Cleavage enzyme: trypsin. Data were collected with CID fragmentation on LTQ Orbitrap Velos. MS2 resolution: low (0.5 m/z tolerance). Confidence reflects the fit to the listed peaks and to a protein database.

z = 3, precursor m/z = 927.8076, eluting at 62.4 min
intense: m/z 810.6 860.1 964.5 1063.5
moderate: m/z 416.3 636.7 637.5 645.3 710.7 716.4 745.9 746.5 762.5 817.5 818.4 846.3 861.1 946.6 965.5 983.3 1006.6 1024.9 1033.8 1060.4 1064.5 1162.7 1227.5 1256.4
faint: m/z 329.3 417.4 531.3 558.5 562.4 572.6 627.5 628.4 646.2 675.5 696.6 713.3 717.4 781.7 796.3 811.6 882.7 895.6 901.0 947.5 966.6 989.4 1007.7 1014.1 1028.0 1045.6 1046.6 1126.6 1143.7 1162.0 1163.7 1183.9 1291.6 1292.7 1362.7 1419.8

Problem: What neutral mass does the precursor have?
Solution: 2780.401 Da; that is (m/z − 1.00728) times 3.

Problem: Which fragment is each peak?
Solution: y3 (329.3), y4 (416.3), y5 (531.3), y6 (645.3), y7 (716.4), y8 (817.5), y9 (964.5), y10 (1063.5), y11 (1162.7), y12 (1291.6), y13 (1362.7), b3 (562.4), b4 (675.5), b5 (762.5), b7 (1006.6), b8 (1143.7), b10 (1419.8), b10^2 (710.7), b11^2 (745.9), b12^2 (810.6), b13^2 (860.1), b15^2 (983.3), b16^2 (1033.8), b19^2 (1183.9), b20^2 (1227.5), y6-NH3 (628.4), b16-H2O^2 (1024.9), y4+i (417.4), y6+i (646.2), y7+i (717.4), y8+i (818.4), y9+i (965.5), y10+i (1064.5), y11+i (1163.7), y12+i (1292.7)

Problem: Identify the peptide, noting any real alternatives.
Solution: (+304.21)-SLGISPFHEFAEVVFTANDSGPR, confident, 99%

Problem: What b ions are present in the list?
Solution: b3, b4, b5, b7, b8, b10, b11, b12, b13, b15, b16, b19 and b20.